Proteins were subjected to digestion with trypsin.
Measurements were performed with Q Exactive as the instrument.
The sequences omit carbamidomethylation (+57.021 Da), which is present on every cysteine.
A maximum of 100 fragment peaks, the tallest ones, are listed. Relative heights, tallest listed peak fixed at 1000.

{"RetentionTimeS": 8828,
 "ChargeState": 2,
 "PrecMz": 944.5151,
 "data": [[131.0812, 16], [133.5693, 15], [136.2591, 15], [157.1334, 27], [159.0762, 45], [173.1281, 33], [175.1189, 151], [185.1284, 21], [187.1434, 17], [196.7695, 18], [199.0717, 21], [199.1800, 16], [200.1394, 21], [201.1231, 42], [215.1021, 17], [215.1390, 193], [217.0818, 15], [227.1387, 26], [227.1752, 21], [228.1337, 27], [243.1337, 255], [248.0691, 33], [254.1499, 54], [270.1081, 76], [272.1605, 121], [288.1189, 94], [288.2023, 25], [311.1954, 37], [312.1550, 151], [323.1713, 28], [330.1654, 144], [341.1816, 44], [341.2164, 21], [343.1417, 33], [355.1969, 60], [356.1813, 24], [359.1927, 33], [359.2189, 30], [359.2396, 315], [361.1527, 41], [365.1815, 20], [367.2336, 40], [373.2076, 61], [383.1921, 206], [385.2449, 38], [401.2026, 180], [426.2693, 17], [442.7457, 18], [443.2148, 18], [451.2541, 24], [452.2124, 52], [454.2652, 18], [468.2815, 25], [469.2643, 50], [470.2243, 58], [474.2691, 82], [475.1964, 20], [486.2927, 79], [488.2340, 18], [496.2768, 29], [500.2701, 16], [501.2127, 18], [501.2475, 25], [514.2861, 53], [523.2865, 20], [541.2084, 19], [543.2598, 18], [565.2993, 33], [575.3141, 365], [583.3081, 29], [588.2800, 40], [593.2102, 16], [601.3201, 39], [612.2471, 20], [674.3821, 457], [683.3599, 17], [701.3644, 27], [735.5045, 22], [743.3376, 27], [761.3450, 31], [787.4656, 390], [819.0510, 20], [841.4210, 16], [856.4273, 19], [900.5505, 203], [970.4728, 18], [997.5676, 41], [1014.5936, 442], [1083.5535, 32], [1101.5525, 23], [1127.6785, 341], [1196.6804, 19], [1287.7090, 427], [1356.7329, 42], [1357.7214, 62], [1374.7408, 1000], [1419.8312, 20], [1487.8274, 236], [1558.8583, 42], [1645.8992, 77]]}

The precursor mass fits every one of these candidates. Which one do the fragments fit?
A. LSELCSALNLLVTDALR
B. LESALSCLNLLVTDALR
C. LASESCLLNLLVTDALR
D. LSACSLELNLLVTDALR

B, sequence LESALSCLNLLVTDALR.

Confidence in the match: 99%
Peak labels: 131.08 [int(SA-CO)] | 157.13 [int(AL-CO)] | 159.08 [int(SA)] | 173.13 [int(LS-CO)] | 175.12 [y1] | 185.13 [int(AL)] | 199.07 [int(ES-H2O)] | 199.18 [int(LL-CO)] | 200.14 [int(LN-CO)] | 201.12 [int(LS)] | 215.14 [a2] | 217.08 [int(ES)] | 227.18 [int(LL)] | 228.13 [int(LN)] | 243.13 [b2] | 248.07 [int(SC)] | 254.15 [int(SAL-H2O)] | 270.11 [int(ESA-H2O)] | 272.16 [int(SAL)] | 288.12 [int(ESA)] | 288.20 [y2] | 312.16 [b3-H2O] | 330.17 [b3] | 341.22 [int(LNL)] | 343.14 [int(LSC-H2O)] | 359.19 [int(SALS)] | 359.24 [y3] | 361.15 [int(LSC)] | 373.21 [a4] | 383.19 [b4-H2O] | 401.20 [b4] | 474.27 [y4] | 475.20 [int(SCLN)] | 486.29 [a5] | 496.28 [b5-H2O] | 501.25 [int(CLNL)] | 514.29 [b5] | 575.31 [y5] | 583.31 [b6-H2O] | 601.32 [b6] | 674.38 [y6] | 743.34 [b7-H2O] | 761.35 [b7] | 787.47 [y7] | 856.43 [b8-H2O] | 900.55 [y8] | 970.47 [b9-H2O] | 997.57 [y9-NH3] | 1014.59 [y9] | 1083.55 [b10-H2O] | 1101.55 [b10] | 1127.68 [y10] | 1287.71 [y11] | 1356.73 [y12-H2O] | 1357.72 [y12-NH3] | 1374.74 [y12] | 1487.83 [y13] | 1558.86 [y14] | 1645.90 [y15]